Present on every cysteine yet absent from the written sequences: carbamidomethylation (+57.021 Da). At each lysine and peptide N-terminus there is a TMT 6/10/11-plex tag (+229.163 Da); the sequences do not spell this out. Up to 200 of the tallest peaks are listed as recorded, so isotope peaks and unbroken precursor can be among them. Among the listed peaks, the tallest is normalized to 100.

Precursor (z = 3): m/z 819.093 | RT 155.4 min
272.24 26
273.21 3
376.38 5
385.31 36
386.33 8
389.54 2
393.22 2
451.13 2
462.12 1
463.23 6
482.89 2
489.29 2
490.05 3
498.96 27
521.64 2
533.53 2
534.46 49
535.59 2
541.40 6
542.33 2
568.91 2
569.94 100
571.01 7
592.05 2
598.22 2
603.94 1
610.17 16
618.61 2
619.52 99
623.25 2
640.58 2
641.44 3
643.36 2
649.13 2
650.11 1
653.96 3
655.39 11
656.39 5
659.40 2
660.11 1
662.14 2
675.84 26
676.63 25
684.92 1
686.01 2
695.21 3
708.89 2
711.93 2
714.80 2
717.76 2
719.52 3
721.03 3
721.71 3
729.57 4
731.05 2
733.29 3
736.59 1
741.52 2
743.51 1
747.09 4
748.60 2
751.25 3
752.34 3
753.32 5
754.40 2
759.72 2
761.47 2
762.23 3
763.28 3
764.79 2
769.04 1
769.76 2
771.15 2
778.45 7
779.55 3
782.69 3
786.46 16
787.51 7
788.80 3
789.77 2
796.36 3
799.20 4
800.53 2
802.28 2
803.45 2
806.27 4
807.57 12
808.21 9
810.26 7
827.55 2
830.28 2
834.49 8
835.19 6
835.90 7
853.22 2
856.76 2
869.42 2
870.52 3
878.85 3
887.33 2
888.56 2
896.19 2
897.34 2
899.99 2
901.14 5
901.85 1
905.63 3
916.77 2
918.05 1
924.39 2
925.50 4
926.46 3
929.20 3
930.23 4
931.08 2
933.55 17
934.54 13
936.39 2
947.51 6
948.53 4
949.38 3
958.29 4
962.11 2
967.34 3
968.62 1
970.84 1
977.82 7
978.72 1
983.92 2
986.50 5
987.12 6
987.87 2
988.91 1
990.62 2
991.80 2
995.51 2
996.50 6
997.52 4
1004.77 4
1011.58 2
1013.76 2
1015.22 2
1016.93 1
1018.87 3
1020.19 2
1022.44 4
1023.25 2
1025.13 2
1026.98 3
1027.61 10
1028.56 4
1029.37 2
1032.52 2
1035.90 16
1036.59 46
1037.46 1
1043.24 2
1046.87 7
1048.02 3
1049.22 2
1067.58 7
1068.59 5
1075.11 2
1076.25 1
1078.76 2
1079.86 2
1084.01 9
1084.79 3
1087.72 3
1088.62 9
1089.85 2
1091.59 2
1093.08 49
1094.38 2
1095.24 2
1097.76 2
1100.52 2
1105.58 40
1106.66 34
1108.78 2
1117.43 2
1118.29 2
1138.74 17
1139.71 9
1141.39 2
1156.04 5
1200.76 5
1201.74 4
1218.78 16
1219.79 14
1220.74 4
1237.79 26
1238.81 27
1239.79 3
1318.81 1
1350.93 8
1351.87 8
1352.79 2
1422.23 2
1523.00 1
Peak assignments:
  272.24 y2 +PR
  385.31 y3 +L
  541.40 y5 +GV
  655.39 y6 +N
  786.46 y7 +M
  933.55 y8 +F
  1105.58 y10 +DG
  1218.78 y11 +L
  610.17 y11++
  659.40 y12++ +V
  393.22 b1 +Y
  778.45 b4 +QQE
  925.50 b5 +F
  996.50 b6 +A
  498.96 b6++
  1067.58 b7 +A
  534.46 b7++
  1138.74 b8 +A
  569.94 b8++
  1237.79 b9 +V
  619.52 b9++
  675.84 b10++ +L
  1035.90 b17++
  1088.62 y10-NH3
  761.47 b4-NH3
  386.33 y3 isotope
  542.33 y5 isotope
  656.39 y6 isotope
  779.55 b4 isotope
  787.51 y7 isotope
  926.46 b5 isotope
  997.52 b6 isotope
  1068.59 b7 isotope
  1106.66 y10 isotope
  1139.71 b8 isotope
  1219.79 y11 isotope
Best match: YQQEFAAAVLDGFMNGVLPR (almost certain)
Modified residues: only the fixed ones
Elemental formula: C109[13C]4H172N27[15N]O31S
Matched intensity: 52%
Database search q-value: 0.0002
From protein: ornithine carbamoyltransferase (PAPYR_676, M4QW99)
Location: 148-167
Measured neutral mass: 2454.257 Da
Order not shown by the fragments: Q2-E4, D11-G12, G16-V17, P19-R20

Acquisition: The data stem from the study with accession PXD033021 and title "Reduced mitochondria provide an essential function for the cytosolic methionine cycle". Biological source: Paratrimastix pyriformis. Sample conditions: material: cells; tmt channels: differential centrifugation subcellular fractions (LOPIT). The proteins underwent trypsin digestion. The peptide ions were fragmented by CID; the mass spectrometer was Orbitrap Fusion. The fragment scans are low resolution (about ±0.5 m/z).